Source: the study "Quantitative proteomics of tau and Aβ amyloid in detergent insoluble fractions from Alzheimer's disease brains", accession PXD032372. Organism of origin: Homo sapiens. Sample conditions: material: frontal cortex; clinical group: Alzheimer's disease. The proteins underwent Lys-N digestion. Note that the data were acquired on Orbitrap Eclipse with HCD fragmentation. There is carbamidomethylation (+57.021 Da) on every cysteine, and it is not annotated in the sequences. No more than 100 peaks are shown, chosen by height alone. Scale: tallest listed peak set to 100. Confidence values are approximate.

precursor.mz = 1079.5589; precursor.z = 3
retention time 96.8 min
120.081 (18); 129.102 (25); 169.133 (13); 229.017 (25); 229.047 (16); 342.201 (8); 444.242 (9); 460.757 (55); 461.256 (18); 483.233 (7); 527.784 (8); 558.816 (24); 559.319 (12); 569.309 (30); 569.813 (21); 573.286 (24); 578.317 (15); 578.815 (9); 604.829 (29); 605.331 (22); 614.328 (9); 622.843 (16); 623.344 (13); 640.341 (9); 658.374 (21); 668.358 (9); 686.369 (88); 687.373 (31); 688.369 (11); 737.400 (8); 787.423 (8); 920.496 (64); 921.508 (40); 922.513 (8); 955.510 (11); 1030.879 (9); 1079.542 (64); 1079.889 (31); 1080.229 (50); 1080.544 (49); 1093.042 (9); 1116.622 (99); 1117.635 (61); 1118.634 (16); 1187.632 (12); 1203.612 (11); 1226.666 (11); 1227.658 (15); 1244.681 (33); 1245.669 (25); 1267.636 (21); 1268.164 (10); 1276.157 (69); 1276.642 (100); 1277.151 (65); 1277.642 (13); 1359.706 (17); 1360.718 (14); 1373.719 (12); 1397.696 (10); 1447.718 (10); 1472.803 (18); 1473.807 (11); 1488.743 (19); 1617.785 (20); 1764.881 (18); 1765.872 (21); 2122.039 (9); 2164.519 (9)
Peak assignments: 1116.622 = y10, 686.369 = b6, 1276.157 = y24(2+), 920.496 = y8, 460.757 = y8(2+), 1244.681 = y12, 687.373 = b6 isotope, 569.309 = b11-18(2+), 604.829 = b12-18(2+), 573.286 = b5, 558.816 = y10(2+), 605.331 = b12-18(2+) isotope, 1267.636 = y24-17(2+), 658.374 = a6, 569.813 = b11-18(2+) isotope, 1765.872 = y16 isotope, 1617.785 = y15, 1488.743 = y14, 120.081 = imm. F, 1764.881 = y16, 1472.803 = b14, 461.256 = y8(2+) isotope, 1359.706 = y13, 622.843 = y12(2+), 1227.658 = y12-17, 578.317 = b11(2+), 1360.718 = y13 isotope, 623.344 = y12(2+) isotope, 1373.719 = b13, 559.319 = y10(2+) isotope, 955.510 = b9, 1473.807 = b14 isotope, 1226.666 = b12, 578.815 = b11(2+) isotope, 444.242 = b4, 668.358 = b6-18, 614.328 = y12-17(2+), 527.784 = b10(2+), 342.201 = int. VEI, 483.233 = y4
Assignment: KSEVEIPATVTAFVFEEDGAPVPALRQHAQ (99%)
PTMs: none
Elemental formula: C145H226N38O46
Species: Homo sapiens